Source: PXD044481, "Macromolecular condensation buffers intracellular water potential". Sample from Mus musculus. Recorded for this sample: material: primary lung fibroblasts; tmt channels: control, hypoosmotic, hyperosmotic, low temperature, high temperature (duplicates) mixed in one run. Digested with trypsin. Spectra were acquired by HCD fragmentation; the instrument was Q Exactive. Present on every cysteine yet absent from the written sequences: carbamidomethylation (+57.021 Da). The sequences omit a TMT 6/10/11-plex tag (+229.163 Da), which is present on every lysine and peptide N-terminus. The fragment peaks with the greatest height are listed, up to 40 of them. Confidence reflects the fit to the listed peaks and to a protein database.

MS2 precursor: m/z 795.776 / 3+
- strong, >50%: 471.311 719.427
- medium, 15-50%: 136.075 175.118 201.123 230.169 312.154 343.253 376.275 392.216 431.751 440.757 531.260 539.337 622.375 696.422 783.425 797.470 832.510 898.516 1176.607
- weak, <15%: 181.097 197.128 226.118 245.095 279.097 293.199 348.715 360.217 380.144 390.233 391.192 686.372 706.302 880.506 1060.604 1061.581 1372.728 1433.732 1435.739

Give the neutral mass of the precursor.
Taking the proton mass 1.00728 off the m/z and then multiplying by 3 gives 2384.306 Da.

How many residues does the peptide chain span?
16 residues long.

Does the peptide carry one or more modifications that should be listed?
Yep: oxidation on M14.

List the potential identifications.
  LQPQTTYDITVLPM[Oxidation]YK (prob. 99%)

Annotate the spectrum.
y4-CH4SO+ = 719.427, b2+ = 471.311, immonium Y = 136.075, y4+ = 783.425, y2+ = 539.337, tag ion = 230.169, b8+ = 1176.607, y4++ = 392.216, b4+ = 696.422, y1+ = 376.275, b6+ = 898.516, b5+ = 797.470, internal-TV = 201.123, y5-CH4SO+ = 832.510, y3-CH4SO+ = 622.375, b1+ = 343.253, y4-CH4SO++ = 360.217, internal-PM[Oxidation] = 245.095, b6-H2O+ = 880.506, internal-QP = 226.118, internal-YD = 279.097, b7+ = 1061.581, internal-TYD = 380.144, b10-H2O+ = 1372.728, internal-PQTTYD = 706.302, y3+ = 686.372

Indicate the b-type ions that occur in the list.
b1, b2, b4, b5, b6, b7 and b8.

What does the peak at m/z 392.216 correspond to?
The m/z 392.216 peak is y4++, meaning the last 4 residues (PMYK), charge 2+.